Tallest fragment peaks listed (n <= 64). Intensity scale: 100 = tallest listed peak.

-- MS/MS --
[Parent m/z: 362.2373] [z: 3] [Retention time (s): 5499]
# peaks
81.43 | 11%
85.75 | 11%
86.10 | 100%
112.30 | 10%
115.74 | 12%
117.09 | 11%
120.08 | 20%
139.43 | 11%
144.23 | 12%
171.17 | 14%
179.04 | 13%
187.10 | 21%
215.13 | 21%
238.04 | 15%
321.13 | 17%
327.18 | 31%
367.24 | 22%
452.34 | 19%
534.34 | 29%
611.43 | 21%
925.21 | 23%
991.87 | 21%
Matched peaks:
imm L/I: 86.10
imm F: 120.08
b3: 367.24
y4: 534.34
Candidate: RPIIAFVRL 0.90
Formula: C52H89N15O10
Theoretical neutral mass: 1083.6917 Da
Matched intensity: 37%
Cleavages seen: 2 of 8
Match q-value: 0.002
Protein: Sodium bicarbonate cotransporter 3 (SLC4A7, Q9Y6M7)
Protein positions: 441-449
Species: Homo sapiens
Measured neutral mass: 1083.690 Da
Residues whose order the peaks leave open: R1-I3, I4-A5, F6-L9

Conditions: The sample was obtained from Homo sapiens. Proteogenomic study of the MHC class I immunopeptidome of primary non-small cell lung cancer tumors, using sample-specific RNA-seq databases to identify MHC I-associated peptides and classify them as mutated or unmutated tumor antigens. All runs are tumor samples from individual patients, some injected twice, with no treatment or control groups. Enzyme: none (no digestion step). Spectra were acquired on orbitrap.